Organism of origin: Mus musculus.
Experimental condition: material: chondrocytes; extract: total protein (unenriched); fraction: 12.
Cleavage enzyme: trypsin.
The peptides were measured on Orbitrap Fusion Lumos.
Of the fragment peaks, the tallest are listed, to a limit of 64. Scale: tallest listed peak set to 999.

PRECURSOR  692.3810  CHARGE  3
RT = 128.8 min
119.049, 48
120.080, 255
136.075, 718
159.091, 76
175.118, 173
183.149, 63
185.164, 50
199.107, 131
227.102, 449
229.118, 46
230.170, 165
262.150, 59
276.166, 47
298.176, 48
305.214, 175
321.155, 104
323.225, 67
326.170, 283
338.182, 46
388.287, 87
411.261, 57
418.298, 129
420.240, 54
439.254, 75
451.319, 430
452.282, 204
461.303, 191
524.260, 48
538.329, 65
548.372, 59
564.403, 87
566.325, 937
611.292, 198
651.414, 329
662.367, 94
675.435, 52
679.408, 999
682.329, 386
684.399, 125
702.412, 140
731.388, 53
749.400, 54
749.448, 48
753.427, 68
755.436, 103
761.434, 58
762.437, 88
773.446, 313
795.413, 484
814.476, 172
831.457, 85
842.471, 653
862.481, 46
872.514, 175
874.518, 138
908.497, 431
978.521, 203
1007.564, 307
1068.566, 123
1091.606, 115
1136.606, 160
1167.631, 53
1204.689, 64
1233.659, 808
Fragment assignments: 679.408 b3+; 566.325 b2+; 1233.659 y10+; 136.075 imm(Y); 842.471 b4+; 795.413 y6+; 227.102 PE internal; 908.497 y7+; 682.329 y5+; 651.414 a3+; 1007.564 y8+; 326.170 PEV internal; 120.080 imm(F); 452.282 b1+; 611.292 y4+; 305.214 whole tag; 175.118 y1+; 814.476 a4+; 1136.606 y9+; 199.107 PE-CO internal; 1068.566 b6+; 321.155 y2-NH3+; 159.091 imm(W); 439.254 PEVI internal; 538.329 a2+; 1167.631 b7+; 524.260 y3+; 338.182 y2+; 229.118 EV internal
Best candidate: (tmtpro)-FNLYPEVILASWYR (confidence 0.99)
Calculated monoisotopic mass: 2074.1212 Da; Intensity explained: 71%; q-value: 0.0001; Protein's organism: Mus musculus
Probably co-isolated: (tmtpro)-GVPGSAVLLFEVELVSR (3+, m/z 692.74): 262.150 y2+; 461.303 b2+; 702.412 b5+; 773.446 b6+; 831.457 y7+; 872.514 b7+; 978.521 y8+; 1091.606 y9+; 1204.689 y10+